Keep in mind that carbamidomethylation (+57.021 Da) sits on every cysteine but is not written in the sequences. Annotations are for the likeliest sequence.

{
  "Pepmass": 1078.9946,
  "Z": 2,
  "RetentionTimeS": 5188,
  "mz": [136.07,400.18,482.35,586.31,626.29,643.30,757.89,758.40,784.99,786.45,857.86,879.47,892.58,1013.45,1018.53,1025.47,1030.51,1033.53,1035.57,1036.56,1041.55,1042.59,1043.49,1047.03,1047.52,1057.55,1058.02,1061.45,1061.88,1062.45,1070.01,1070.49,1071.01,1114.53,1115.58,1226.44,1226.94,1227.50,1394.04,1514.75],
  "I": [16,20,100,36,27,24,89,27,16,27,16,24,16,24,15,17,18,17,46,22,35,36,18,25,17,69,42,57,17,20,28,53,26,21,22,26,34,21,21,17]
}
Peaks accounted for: 400.18 [b4], 482.35 [y4], 586.31 [b5], 626.29 [b6-NH3], 643.30 [b6], 757.89 [y14^2], 786.45 [y15^2], 879.47 [y16^2], 1061.45 [y9], 1070.01 [p-H2O^2], 1514.75 [y14]
Match: [+43.0058]-GQGNWGPP[+15.9949]GGEMTFSIPTHK
ID confidence: 25%
Other possibilities: [+43.0058]-GQGNWGPPGGEM[+15.9949]TFSIPTHK (prob. 15%)
The peaks do not settle the modification site.
Observed mass: 2155.975 Da

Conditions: Sample: Homo sapiens. The peptides come from proteins digested with trypsin. Instrument used: Orbitrap Fusion Lumos. Fragmentation used: HCD. The fragment scans are low resolution (about ±0.5 m/z).